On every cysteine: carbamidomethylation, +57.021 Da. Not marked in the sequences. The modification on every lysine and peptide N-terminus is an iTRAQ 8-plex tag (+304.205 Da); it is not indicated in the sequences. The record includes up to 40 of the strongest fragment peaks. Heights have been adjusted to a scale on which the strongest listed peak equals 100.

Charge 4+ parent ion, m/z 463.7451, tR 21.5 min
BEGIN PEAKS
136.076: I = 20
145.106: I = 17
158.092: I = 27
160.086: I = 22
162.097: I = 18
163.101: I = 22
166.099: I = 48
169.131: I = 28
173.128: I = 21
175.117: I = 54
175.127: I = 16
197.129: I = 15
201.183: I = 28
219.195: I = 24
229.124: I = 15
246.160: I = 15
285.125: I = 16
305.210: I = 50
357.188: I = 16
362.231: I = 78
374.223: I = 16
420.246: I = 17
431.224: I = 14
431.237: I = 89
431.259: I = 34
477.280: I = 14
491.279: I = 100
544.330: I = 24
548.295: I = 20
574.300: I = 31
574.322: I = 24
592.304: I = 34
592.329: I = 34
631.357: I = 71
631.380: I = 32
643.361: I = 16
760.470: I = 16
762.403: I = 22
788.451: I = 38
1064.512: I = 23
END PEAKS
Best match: GETPVNSTMSIGQAR
Estimated confidence: 99%
Other candidates: none close
Modified residues: only the fixed ones
Chemical formula: C69[13C]7H130N23[15N]O27S
Theoretical neutral mass: 1850.9463 Da
Precursor mass error: +2.7 ppm
Share of listed intensity explained: 53%
Source protein: Guanine nucleotide-binding protein subunit gamma (A0ABI8ARR9)
Protein's organism: Felis catus
Measured neutral mass: 1850.951 Da
Order taken from the database: P4-V5, N6-T8
Peak labels:
175.12  y1+
246.16  y2+
374.22  y3+
431.24  y4+
544.33  y5+
631.36  y6+
762.40  y7+
1064.51  y10+
362.23  b1+
491.28  b2+
592.33  b3+
788.45  b5+
158.09  y1-NH3+
357.19  y3-NH3+
574.32  b3-H2O+
197.13  internal-PV

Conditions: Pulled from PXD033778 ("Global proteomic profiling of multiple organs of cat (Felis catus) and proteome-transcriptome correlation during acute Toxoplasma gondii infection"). Origin (species): Felis catus. Recorded for this sample: time: 7 days post-infection. Digestion: trypsin. Source instrument: TripleTOF 5600.